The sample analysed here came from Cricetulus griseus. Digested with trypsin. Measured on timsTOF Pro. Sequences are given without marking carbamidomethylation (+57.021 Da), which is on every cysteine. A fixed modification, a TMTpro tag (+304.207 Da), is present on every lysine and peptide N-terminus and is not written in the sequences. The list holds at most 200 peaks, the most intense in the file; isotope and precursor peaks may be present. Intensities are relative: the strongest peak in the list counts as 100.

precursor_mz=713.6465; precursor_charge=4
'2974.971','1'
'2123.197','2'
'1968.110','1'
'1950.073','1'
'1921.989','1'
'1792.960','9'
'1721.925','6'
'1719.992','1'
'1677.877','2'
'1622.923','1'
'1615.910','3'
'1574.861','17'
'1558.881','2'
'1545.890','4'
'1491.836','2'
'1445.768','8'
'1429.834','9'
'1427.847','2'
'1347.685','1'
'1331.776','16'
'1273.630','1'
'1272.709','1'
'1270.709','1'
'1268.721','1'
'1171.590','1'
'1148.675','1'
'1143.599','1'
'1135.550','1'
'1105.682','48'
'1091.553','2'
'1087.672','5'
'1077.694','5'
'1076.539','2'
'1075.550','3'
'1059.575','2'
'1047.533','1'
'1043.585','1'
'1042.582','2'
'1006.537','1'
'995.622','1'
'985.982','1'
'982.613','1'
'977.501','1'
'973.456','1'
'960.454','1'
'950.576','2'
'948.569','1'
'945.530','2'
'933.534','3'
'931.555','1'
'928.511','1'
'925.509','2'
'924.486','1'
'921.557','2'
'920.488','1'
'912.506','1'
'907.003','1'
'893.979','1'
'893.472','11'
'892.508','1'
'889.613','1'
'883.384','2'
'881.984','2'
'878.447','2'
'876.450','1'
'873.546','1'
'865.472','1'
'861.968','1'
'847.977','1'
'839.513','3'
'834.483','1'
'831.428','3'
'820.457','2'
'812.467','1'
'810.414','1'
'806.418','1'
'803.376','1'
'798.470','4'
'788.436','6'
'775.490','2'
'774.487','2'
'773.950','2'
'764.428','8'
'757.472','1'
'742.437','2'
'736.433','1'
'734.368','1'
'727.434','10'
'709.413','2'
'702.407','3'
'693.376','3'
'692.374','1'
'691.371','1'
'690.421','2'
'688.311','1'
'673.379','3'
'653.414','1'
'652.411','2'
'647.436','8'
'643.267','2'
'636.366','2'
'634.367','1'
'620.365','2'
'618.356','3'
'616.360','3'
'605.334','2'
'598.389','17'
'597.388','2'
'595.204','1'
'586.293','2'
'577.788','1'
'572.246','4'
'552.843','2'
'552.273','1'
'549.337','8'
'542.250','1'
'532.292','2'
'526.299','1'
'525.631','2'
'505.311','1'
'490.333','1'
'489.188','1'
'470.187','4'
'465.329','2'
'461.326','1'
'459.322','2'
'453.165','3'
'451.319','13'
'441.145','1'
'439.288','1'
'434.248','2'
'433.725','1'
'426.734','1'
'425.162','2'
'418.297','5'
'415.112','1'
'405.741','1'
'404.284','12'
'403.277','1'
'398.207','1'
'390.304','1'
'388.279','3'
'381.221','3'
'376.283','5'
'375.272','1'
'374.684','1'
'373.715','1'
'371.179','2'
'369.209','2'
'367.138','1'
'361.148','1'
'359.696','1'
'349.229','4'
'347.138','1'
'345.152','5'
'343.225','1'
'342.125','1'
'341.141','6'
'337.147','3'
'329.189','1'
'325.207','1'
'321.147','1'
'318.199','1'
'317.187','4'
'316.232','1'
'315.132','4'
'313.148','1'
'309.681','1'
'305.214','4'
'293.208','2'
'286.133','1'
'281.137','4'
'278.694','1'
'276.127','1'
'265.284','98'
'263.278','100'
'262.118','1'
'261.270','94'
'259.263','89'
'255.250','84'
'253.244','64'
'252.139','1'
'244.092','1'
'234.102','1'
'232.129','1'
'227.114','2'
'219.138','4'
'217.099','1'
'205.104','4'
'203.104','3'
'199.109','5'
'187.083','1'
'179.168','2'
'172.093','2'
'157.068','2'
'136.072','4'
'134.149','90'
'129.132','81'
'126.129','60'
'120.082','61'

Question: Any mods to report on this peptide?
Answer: No, there is none to report.

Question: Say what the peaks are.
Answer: y_1 +K at 451.319 | y_2 +F at 598.389 | y_3 +E at 727.434 | y_4 +A at 798.470 | y_5 +N at 912.506 | y_6 +F at 1059.575 | b_1 +V at 404.284 | b_3 +PD at 616.360 | b_4 +G at 673.379 | b_5 +K at 1105.682 | b_7 +PE at 1331.776 | b_9 +NE at 1574.861 | b_10 +F at 1721.925 | b_11 +A at 1792.960 | y_3-H2O at 709.413 | b_5-H2O at 1087.672 | a_1 at 376.283 | a_5 at 1077.694 | internal PENE at 470.187 | internal PDGK at 702.407 | imm(F) at 120.082 | intact tag at 305.214 | reporter ion at 126.129 | reporter ion at 129.132 | reporter ion at 134.149

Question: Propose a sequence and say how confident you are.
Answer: {"VPDGKPENEFAFNAEFK": "strong, 90%"}